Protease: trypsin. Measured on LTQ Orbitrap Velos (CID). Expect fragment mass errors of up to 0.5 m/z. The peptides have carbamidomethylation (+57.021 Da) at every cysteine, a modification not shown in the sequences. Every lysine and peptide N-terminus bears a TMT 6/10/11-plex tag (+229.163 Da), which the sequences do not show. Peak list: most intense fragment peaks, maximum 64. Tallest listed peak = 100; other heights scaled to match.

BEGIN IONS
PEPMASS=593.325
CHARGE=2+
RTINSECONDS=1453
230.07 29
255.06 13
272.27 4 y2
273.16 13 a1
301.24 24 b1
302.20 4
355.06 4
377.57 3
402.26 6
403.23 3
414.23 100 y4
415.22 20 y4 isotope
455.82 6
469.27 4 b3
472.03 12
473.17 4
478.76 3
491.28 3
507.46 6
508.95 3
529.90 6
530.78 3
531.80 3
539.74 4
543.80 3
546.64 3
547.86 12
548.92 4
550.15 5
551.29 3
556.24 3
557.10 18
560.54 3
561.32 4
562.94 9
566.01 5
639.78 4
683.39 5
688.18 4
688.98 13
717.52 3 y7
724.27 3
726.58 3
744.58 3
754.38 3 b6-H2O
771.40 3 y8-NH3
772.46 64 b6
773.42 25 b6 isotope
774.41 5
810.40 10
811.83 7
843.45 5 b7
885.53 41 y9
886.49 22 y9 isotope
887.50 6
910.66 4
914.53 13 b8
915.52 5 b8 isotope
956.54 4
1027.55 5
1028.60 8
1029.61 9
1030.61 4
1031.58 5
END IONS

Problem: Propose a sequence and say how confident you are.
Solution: APASTDAAPR (near certain, 99%)